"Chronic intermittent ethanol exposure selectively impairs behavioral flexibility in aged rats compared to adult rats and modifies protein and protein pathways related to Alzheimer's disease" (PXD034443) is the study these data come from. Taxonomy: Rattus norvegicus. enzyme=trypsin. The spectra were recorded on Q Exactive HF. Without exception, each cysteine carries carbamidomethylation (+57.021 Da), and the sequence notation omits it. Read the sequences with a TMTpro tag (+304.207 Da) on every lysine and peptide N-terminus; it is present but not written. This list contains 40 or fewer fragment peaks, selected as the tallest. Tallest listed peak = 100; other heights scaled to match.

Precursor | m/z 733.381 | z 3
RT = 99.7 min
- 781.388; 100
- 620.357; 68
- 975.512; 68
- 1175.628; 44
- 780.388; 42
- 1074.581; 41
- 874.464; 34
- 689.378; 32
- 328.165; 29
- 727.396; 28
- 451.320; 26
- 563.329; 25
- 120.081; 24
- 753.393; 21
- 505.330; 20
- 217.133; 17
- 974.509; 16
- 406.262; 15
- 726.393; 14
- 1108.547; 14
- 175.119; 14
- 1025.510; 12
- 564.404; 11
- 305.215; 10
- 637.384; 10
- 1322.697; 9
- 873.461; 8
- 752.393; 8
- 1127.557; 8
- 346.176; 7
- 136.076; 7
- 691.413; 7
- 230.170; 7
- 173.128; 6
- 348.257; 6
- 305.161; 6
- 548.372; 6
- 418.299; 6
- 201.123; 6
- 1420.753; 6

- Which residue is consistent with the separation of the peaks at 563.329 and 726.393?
  The interval measures 163.064 and matches tyrosine (Y), residue mass 163.063.

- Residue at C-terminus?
  R = arginine.

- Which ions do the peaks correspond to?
  120.081 is immonium F | 136.076 is immonium Y | 173.128 is internal-TV-28 | 175.119 is y1 | 201.123 is internal-TV | 305.161 is y2-17 | 305.215 is cleaved tag | 328.165 is internal-PFT-18 | 346.176 is internal-PFT | 406.262 is b1 | 505.330 is b2 | 563.329 is y5 | 620.357 is b3 | 726.393 is y6 | 752.393 is a4 | 780.388 is b4 | 873.461 is y7 | 974.509 is y8

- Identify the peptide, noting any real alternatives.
  1. TVDCPFTVTFYGALFR: 99%

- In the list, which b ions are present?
  b1, b2, b3 and b4.

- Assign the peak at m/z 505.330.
  m/z 505.330 is due to b2, that is, the first 2 residues (TV), charge 1+.